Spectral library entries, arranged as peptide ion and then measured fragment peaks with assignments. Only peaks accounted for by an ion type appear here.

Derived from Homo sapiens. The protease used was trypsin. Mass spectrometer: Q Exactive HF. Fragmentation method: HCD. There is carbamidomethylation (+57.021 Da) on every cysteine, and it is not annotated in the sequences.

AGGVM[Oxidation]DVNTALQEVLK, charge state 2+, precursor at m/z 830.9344
129.102 : 254 y1-H2O; 130.087 : 75 y1-NH3; 147.113 : 159 y1; 186.088 : 193 b3; 257.161 : 400 a4;
260.198 : 189 y2; 263.070 : 181 int(M[Oxidation]D); 285.156 : 224 b4; 359.265 : 111 y3; 361.155 : 81 int(GGVM[Oxidation]);
362.139 : 175 int(VM[Oxidation]D); 368.194 : 138 b5-CH4SO; 432.192 : 118 b5; 476.182 : 90 int(M[Oxidation]DVN); 488.308 : 167 y4;
529.204 : 141 b6-H2O; 547.216 : 156 b6; 582.286 : 79 b7-CH4SO; 616.368 : 194 y5; 729.452 : 231 y6;
800.489 : 250 y7; 901.536 : 343 y8; 997.567 : 95 y9-H2O; 998.561 : 126 y9-NH3; 1015.579 : 1000 y9;
1114.647 : 252 y10; 1212.656 : 76 y11-NH3; 1229.675 : 506 y11; 1312.711 : 219 y12-CH4SO; 1376.713 : 266 y12
Conf.: 99%

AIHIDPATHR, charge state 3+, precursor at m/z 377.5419
86.097 : 1000 imm. L/I; 110.072 : 456 imm. H; 157.134 : 210 a2; 175.119 : 383 y1; 282.156 : 102 y5-H2O^2;
291.162 : 240 y5^2; 312.178 : 190 y2; 322.189 : 131 b3; 366.179 : 253 int(HID); 413.226 : 413 y3;
484.262 : 170 y4; 550.302 : 271 b5; 581.315 : 238 y5
Conf.: 99%